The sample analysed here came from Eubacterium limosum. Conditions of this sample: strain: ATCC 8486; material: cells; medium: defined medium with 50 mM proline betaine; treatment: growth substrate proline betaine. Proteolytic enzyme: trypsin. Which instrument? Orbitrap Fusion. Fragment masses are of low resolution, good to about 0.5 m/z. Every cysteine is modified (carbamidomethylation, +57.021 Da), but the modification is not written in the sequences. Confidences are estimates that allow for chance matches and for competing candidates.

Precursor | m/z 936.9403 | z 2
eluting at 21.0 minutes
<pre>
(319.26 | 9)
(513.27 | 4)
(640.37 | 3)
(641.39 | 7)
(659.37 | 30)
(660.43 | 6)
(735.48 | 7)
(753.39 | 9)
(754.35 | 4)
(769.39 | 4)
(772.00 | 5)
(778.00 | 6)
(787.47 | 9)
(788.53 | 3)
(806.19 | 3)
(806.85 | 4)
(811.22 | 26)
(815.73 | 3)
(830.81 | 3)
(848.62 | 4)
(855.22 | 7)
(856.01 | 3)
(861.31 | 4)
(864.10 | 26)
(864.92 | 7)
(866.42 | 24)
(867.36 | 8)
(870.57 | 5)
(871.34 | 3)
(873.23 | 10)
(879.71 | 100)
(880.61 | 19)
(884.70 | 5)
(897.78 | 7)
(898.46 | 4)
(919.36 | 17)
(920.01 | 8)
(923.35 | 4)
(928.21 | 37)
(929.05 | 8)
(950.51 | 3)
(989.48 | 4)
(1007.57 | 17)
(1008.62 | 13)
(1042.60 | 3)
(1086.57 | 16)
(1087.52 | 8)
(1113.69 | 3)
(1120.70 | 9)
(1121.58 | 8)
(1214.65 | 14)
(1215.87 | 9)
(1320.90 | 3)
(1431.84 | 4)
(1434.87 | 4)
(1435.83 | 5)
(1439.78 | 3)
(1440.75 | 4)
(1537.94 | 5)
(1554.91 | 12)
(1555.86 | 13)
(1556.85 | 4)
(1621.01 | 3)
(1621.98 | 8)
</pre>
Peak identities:
* 319.26 = y3
* 640.37 = b7
* 641.39 = y6-H2O
* 659.37 = y6
* 660.43 = y6 isotope
* 735.48 = b8-H2O
* 753.39 = b8
* 754.35 = b8 isotope
* 787.47 = y7
* 788.53 = y7 isotope
* 811.22 = y16²⁺
* 864.10 = b17²⁺
* 866.42 = b9
* 867.36 = b9 isotope
* 879.71 = y17²⁺
* 923.35 = b10
* 928.21 = parent-H2O²⁺
* 950.51 = y8
* 989.48 = y9-H2O
* 1007.57 = y9
* 1008.62 = y9 isotope
* 1086.57 = b11
* 1087.52 = b11 isotope
* 1120.70 = y10
* 1121.58 = y10 isotope
* 1214.65 = b12
* 1320.90 = y12
* 1434.87 = y14
* 1439.78 = b14
* 1554.91 = b15
* 1555.86 = b15 isotope
Proposed peptides: {"DHGEGGSIIGYKPQDGDK": "99%"}
Monoisotopic mass: 1871.8650 Da | Cleavages seen: 13 of 17 | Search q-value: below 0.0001 | Order taken from the database: G3-E4, P13-Q14, G16-D17